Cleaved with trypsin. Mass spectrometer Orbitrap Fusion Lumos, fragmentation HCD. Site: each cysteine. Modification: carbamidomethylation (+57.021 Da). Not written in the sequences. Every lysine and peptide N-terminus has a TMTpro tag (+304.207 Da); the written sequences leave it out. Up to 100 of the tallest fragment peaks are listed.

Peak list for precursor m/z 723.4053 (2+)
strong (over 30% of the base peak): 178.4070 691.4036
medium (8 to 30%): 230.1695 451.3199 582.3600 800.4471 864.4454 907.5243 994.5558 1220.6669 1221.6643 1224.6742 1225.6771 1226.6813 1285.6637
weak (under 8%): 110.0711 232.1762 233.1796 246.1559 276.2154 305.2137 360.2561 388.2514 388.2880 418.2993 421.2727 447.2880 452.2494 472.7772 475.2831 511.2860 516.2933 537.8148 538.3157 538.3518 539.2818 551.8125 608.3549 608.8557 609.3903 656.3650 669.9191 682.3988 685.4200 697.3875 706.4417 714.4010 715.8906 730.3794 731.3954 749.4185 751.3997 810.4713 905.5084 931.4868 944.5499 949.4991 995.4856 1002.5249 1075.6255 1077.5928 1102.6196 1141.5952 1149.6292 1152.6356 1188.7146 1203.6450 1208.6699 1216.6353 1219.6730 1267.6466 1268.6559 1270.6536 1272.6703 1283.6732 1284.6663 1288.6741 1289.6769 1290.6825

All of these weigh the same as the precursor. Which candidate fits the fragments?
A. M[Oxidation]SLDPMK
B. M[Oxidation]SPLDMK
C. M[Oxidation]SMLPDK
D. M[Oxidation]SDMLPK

B, that is, M[Oxidation]SPLDMK. b and y ion matches: 8 for A, 11 for B, 6 for C and 6 for D.

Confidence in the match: 0.99
Ions assigned: intact tag = 305.2137 | y_1 = 451.3199 | b_1 = 452.2494 | b_2-CH4SO = 475.2831 | a_2 = 511.2860 | b_2 = 539.2818 | y_2 = 582.3600 | b_4-CH4SO = 685.4200 | precursor-CH4SO++ = 691.4036 | y_3 = 697.3875 | precursor-H2O++ = 714.4010 | b_4 = 749.4185 | b_5-CH4SO = 800.4471 | y_4 = 810.4713 | b_5 = 864.4454 | y_5 = 907.5243 | b_6-CH4SO = 931.4868 | y_6 = 994.5558 | b_6 = 995.4856